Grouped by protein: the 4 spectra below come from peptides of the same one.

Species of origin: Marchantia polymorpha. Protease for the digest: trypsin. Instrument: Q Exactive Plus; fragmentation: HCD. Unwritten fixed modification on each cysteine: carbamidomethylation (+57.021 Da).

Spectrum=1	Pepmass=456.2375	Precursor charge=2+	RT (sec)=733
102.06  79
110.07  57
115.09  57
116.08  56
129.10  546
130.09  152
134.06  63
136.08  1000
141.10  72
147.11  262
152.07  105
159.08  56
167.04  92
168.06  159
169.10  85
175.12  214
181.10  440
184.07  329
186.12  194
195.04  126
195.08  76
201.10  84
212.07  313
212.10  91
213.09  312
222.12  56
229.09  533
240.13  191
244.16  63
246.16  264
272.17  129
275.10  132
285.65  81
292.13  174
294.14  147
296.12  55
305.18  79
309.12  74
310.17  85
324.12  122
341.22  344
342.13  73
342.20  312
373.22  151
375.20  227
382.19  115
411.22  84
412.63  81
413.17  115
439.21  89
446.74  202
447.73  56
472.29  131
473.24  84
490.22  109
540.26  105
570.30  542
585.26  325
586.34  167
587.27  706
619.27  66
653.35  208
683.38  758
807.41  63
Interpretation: NNPNVTPR (prob. 0.99)
Assigned peaks:
y6	683.38
b2	229.09
b2-NH3	212.07
y6 2+	342.20
y1	175.12
y3	373.22
y4	472.29
y2	272.17
a2	201.10
b3-NH3	309.12
precursor-NH3 2+	447.73

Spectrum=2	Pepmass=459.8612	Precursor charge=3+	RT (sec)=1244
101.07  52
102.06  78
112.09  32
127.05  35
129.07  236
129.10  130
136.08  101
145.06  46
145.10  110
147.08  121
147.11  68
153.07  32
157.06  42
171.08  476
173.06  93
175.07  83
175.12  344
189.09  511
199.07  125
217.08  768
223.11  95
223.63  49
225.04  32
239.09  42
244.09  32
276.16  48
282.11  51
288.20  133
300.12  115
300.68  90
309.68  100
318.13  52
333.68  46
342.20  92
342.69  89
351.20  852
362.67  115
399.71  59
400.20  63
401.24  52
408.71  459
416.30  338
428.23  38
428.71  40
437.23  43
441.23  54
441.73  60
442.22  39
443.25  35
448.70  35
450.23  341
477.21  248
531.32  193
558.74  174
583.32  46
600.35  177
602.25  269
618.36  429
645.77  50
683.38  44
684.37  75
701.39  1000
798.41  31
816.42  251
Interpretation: SSSYGGDYDRDR (prob. 0.99)
Assigned peaks:
y1	175.12
y10 2+	602.25
y8 2+	477.21
y9 2+	558.74
a2	147.08
y5 2+	362.67
imm(Y)	136.08
b2	175.07
y11 2+	645.77
y3 2+	223.63
b2-H2O	157.06
y7 2+	448.70
imm(R-NH3)	112.09
b3-H2O	244.09

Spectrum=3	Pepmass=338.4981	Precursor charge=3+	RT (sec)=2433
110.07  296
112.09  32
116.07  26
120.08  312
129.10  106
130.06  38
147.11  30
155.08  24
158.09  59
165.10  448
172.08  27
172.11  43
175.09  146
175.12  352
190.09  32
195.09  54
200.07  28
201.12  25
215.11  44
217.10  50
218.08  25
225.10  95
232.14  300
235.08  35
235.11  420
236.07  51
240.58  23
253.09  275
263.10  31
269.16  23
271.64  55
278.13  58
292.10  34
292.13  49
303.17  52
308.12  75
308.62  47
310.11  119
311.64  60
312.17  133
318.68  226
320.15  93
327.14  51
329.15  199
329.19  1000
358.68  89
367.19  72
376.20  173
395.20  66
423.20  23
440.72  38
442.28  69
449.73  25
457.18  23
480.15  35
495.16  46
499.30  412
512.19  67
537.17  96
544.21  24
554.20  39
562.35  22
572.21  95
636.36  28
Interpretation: DFDHGLPGR (prob. 0.99)
Assigned peaks:
y3	329.19
y3 2+	165.10
a2	235.11
y5	499.30
y1	175.12
imm(F)	120.08
y2	232.14
imm(H)	110.07
internal DH	253.09
y6 2+	318.68
y7 2+	376.20
y3-NH3	312.17
internal DHG	310.11
b5	572.21
internal DH-CO	225.10
y7-H2O 2+	367.19
y4	442.28
y1-NH3	158.09
internal HG	195.09
y2-NH3	215.11
b5-H2O	554.20
y8-H2O 2+	440.72
imm(R-NH3)	112.09
b2	263.10
y6	636.36
y8 2+	449.73
internal PG	155.08
a5	544.21
internal FDHG	457.18
internal DHGL	423.20

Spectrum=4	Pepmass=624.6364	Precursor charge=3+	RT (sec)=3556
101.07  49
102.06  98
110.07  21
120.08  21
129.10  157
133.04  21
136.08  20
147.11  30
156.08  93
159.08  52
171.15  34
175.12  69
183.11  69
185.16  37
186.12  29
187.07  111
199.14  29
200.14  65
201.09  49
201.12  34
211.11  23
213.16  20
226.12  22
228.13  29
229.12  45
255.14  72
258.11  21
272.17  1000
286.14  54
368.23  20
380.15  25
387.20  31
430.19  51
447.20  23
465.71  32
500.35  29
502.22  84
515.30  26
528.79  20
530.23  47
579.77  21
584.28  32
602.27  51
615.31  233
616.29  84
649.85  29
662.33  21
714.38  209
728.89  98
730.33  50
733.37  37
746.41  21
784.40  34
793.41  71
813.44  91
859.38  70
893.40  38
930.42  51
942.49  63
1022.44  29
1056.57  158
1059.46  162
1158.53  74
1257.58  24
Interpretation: DKETGAQEAEVVLDDPR (prob. 0.98)
Assigned peaks:
y2	272.17
y5	615.31
y6	714.38
b10	1059.46
imm(E)	102.06
y7	813.44
y4	502.22
b11	1158.53
y2-NH3	255.14
b8	859.38
y1	175.12
y8	942.49
internal TG	159.08
b8 2+	430.19
b9	930.42
b6	602.27
b7	730.33
internal EA	201.09
imm(Q)	101.07
b10 2+	530.23
internal EV	229.12
internal VL-CO	185.16
internal VV-CO	171.15
internal EV-CO	201.12
b9 2+	465.71
y3	387.20
internal VV	199.14
internal EV-H2O	211.11
b2-H2O	226.12
y12-H2O 2+	662.33
b11 2+	579.77
internal QE	258.11
internal VL	213.16

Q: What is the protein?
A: RanBP2-type domain-containing protein (Mp_1g17820, A0AAF6ARC2).

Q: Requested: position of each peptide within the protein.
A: DKETGAQEAEVVLDDPR (169-185), SSSYGGDYDRDR (224-235), NNPNVTPR (300-307), DFDHGLPGR (397-405).

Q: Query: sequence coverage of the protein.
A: Residue count: 46 covered of 537 total (9%).